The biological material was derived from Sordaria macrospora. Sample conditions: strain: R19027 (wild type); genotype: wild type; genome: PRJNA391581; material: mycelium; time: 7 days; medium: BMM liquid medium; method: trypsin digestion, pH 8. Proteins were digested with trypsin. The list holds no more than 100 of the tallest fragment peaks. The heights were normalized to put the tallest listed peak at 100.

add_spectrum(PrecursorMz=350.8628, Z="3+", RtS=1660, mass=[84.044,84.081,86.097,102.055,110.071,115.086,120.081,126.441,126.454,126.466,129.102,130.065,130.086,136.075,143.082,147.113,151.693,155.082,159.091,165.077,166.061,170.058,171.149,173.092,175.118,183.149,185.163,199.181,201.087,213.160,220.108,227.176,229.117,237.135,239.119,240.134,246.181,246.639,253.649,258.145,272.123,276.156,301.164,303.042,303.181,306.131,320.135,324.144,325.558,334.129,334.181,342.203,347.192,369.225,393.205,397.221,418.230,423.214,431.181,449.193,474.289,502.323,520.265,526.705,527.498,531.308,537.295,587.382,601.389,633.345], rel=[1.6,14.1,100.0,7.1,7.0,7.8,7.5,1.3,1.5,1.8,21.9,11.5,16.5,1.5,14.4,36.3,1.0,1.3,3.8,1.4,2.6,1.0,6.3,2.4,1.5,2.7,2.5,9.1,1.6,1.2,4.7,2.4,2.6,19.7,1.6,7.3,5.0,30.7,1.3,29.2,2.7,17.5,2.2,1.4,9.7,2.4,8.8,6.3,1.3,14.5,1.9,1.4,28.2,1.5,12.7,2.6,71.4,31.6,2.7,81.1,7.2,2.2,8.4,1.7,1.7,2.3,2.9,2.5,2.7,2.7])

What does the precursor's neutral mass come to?
Computed: 1049.567 Da. Method: (m/z − 1.00728) × 3.

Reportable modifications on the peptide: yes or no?
None.

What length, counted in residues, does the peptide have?
Number of residues: 9.

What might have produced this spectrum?
VHWPIAAEK, probability 99%

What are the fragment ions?
84.044 -> imm E-H2O; 84.081 -> imm K-NH3; 86.097 -> imm L/I; 102.055 -> imm E; 110.071 -> imm H; 115.086 -> AA-CO internal; 129.102 -> y1-H2O; 130.086 -> y1-NH3; 143.082 -> AA internal; 147.113 -> y1; 159.091 -> imm W; 173.092 -> AE-CO internal; 201.087 -> AE internal; 237.135 -> b2; 258.145 -> y2-H2O; 272.123 -> AAE internal; 276.156 -> y2; 324.144 -> HW internal; 347.192 -> y3; 397.221 -> WPI internal; 418.230 -> y4; 423.214 -> b3; 520.265 -> b4; 531.308 -> y5; 633.345 -> b5

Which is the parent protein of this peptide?
NADP-dependent oxidoreductase domain-containing protein (SMACR_05610, A0A8S8ZPD0), residues 119 to 127.

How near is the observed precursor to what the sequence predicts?
The expected m/z is 350.8625, making the error +0.7 ppm.

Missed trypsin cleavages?
None.